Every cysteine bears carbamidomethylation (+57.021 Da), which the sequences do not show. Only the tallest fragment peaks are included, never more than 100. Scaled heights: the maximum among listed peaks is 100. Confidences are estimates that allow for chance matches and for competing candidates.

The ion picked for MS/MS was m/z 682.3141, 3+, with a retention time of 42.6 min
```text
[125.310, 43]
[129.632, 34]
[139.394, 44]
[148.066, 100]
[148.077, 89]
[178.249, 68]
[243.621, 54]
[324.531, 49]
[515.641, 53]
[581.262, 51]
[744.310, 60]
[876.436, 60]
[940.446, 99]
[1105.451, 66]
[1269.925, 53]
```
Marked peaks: 581.262 y5, 744.310 y6, 940.446 y8
Call: FKGQEGNTNEPVYGTEM[Oxidation]K
Reliability: 0.60
Close rivals: none in contention
Neutral mass: 2043.920 Da

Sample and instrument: Organism of origin: Caenorhabditis elegans. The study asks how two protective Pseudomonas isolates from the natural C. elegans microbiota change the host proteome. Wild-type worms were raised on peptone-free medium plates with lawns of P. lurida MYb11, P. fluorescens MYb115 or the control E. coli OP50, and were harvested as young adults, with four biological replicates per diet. About 1,500 worms per replicate were lysed with SDS/guanidinium buffer, sonicated with glass beads, reduced, alkylated and digested by SP3. Label-free DDA HCD nanoLC-MS/MS used a 2 h gradient on a 50 cm C18 column with an Orbitrap Fusion Lumos. Conditions of this sample: material: whole body; genotype: wild type; treatment: Escherichia coli OP50 (control); time: 12 h post L4 (young adult); medium: peptone-free medium plates. Protease: trypsin. The instrument in this experiment was Orbitrap Fusion Lumos; ions were fragmented by HCD.